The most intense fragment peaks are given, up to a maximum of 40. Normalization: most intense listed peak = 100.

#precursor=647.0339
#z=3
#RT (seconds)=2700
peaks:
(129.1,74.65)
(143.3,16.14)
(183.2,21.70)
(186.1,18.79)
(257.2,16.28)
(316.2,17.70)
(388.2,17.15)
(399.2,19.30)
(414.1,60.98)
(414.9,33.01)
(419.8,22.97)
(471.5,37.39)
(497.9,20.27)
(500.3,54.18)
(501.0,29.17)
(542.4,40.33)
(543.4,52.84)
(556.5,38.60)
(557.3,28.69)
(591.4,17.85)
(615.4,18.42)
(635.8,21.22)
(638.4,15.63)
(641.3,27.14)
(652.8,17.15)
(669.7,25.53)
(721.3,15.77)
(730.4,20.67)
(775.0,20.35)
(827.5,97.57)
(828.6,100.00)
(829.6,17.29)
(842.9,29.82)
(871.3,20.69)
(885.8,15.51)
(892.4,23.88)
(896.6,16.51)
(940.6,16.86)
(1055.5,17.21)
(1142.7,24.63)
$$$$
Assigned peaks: 388.2 -> y4, 615.4 -> y6 +VQ, 730.4 -> y7 +D, 827.5 -> y8 +P, 940.6 -> y9 +I, 1055.5 -> y10 +D, 1142.7 -> y11 +S, 635.8 -> y12^2 +K, 186.1 -> b1 +(+57.02)-K, 257.2 -> b2 +A, 556.5 -> b5 +VAE, 669.7 -> b6 +L, 500.3 -> b9^2 +KSD, 129.1 -> y1-H2O or b2^2, 399.2 -> b7^2 or a4, 641.3 -> p-H2O^3
Proposed peptides: {"(+57.02)-KAVAELKSDIPDVQAGIK": "65%"}
Observed mass: 1938.080 Da

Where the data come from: Organism: Methylorubrum extorquens PA1. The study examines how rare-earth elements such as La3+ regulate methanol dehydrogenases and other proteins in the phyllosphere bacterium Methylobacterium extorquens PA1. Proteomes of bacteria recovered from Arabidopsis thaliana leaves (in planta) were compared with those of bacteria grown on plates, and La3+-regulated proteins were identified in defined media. Sample conditions: strain: PA1; material: bacterial cells. Protein digestion was performed with trypsin. Instrument and fragmentation method: Orbitrap Fusion, HCD. Low-resolution MS/MS; allow 0.5 m/z on fragment masses.